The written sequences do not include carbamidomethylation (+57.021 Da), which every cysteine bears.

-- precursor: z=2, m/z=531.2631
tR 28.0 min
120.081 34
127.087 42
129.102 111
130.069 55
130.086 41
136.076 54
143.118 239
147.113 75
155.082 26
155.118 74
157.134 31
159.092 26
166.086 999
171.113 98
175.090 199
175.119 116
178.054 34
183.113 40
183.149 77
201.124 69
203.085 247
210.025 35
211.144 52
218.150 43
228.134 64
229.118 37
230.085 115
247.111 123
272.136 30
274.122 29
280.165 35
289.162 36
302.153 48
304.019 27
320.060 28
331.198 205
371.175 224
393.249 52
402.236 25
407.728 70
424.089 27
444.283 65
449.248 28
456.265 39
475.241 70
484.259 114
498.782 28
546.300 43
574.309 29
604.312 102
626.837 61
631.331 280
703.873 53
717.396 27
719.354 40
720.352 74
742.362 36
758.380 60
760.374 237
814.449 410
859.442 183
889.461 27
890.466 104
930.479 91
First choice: MAVEGVWNR
Posterior probability: 99%
Calculated monoisotopic mass: 1060.5124 Da
Error: -0.7 ppm
Share of listed intensity explained: 26%
Bond coverage: 8 of 8
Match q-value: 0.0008
Species: Homo sapiens
Observed mass: 1060.512 Da
Labelled peaks: y(1)+ +R 175.119, y(2)+ +N 289.162, y(3)+ +W 475.241, y(4)+ +V 574.309, y(5)+ +G 631.331, y(6)+ +E 760.374, y(7)+ +V 859.442, y(8)+ +A 930.479, b(2)+ +MA 203.085, b(3)+ +V 302.153, y(2)-NH3+ 272.136, y(6)-H2O+ 742.362, a(2)+ 175.090, immonium W 159.092

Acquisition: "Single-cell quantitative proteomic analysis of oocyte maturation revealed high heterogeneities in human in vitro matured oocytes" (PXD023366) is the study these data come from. Biological source: Homo sapiens. Recorded for this sample: material: oocyte (single cell); time: metaphase II; treatment: in vivo maturation. Proteins were subjected to digestion with trypsin. These are HCD spectra acquired on Q Exactive HF.